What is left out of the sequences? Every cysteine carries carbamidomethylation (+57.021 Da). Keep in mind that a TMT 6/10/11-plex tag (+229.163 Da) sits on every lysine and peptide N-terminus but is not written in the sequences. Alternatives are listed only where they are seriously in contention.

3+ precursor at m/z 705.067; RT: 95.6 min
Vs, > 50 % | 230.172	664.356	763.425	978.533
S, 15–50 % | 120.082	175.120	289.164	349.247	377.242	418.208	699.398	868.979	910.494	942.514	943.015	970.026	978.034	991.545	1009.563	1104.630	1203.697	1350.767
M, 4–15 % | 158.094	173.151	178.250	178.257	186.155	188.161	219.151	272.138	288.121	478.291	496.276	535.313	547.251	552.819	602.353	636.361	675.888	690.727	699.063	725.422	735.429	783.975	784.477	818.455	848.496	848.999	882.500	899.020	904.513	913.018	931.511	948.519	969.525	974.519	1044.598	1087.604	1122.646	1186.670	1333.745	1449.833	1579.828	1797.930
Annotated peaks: imm F = 120.082 | y1-NH3+ = 158.094 | y1+ = 175.120 | cleaved tag = 230.172 | y3-NH3+ = 272.138 | int(TGE) = 288.121 | y3+ = 289.164 | a1+ = 349.247 | b1+ = 377.242 | y4+ = 418.208 | b2+ = 478.291 | y7++ = 496.276 | b3+ = 535.313 | y5+ = 547.251 | y8++ = 552.819 | y9++ = 602.353 | a4+ = 636.361 | b4+ = 664.356 | y10++ = 675.888 | precursor-H2O+++ = 699.063 | precursor-NH3+++ = 699.398 | y11++ = 725.422 | a5+ = 735.429 | b5+ = 763.425 | b10++ = 783.975 | b10++ M+1 = 784.477 | y13++ = 818.455 | b11++ = 848.496 | b11++ M+1 = 848.999 | y14++ = 868.979 | a6+ = 882.500 | y6+ = 904.513 | b6+ = 910.494 | b12++ = 913.018 | y7-NH3+ = 974.519 | y7+ = 991.545 | b7+ = 1009.563 | y8-NH3+ = 1087.604 | y8+ = 1104.630 | b8+ = 1122.646 | y9-NH3+ = 1186.670 | y9+ = 1203.697 | y10-NH3+ = 1333.745 | y10+ = 1350.767 | y11+ = 1449.833
Assignment: FTGEVFVLSKEEGGR
P(correct): 0.99
Modified residues: only the fixed ones; Molecular formula: C90[13C]8H155N21[15N]2O28; Bond coverage: 13 of 14; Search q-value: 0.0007; Protein: Elongation factor Tu (tuf, B8G1W4); Position in protein: 311-325; Taxon: Desulfitobacterium hafniense

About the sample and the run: The sample was taken from Desulfitobacterium hafniense DCB-2. Recorded for this sample: strain: DCB-2; material: cells; extract: OFF-Gel peptide fraction; fraction: 03. Proteins were digested with trypsin. Instrument and fragmentation method: Orbitrap Fusion Lumos, HCD.